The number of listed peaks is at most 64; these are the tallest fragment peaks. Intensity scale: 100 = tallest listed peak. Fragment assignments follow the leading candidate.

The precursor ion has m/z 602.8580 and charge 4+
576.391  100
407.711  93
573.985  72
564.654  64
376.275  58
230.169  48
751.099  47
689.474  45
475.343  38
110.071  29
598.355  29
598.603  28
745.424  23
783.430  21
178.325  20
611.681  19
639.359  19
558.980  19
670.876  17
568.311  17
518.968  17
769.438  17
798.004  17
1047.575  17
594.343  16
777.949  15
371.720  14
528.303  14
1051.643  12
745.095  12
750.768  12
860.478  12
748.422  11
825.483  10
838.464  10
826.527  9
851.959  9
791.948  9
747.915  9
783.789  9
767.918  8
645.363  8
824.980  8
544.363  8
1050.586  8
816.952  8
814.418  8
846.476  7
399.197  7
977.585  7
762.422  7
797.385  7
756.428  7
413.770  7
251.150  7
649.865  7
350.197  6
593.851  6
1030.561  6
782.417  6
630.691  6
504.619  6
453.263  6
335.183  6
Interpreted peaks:
576.391	y3
407.711	b7^2
573.985	b14^3
376.275	y1
230.169	cleaved tag
689.474	y4
475.343	y2
110.071	imm. H
598.355	precursor-H2O^4
598.603	precursor-NH3^4
783.430	b13-NH3^2
611.681	b15^3
670.876	b10-NH3^2
798.004	y11^2
528.303	b13^3
1051.643	y8
860.478	b14^2
748.422	b12-NH3^2 isotope
826.527	y5
851.959	b14-NH3^2
791.948	b13^2
747.915	b12-NH3^2
645.363	b16^3
544.363	int. SVK[TMT6plex]
814.418	b7
399.197	b7-NH3^2
797.385	b7-NH3
756.428	b12^2
413.770	y5^2
251.150	int. HL
350.197	b6^2
504.619	b12^3
453.263	b10^3
What it could be: {"RAVSREDSVK[TMT6plex]PGAHLTVK[TMT6plex]": "confident"}
Cleavages seen: 9 of 17
Protein match: Heterogeneous nuclear ribonucleoprotein A3 (HNRNPA3, P51991)
Residues: 109-126
Organism: Homo sapiens
Measured neutral mass: 2407.403 Da

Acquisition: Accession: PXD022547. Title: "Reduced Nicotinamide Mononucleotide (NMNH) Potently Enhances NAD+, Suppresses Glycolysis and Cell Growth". The biological material was derived from Homo sapiens. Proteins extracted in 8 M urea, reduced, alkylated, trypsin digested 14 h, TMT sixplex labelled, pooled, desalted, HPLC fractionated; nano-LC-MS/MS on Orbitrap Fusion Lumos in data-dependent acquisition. Experimental condition: material: cultured cells. The peptides come from proteins digested with trypsin. Instrument and fragmentation method: Orbitrap Fusion Lumos, HCD.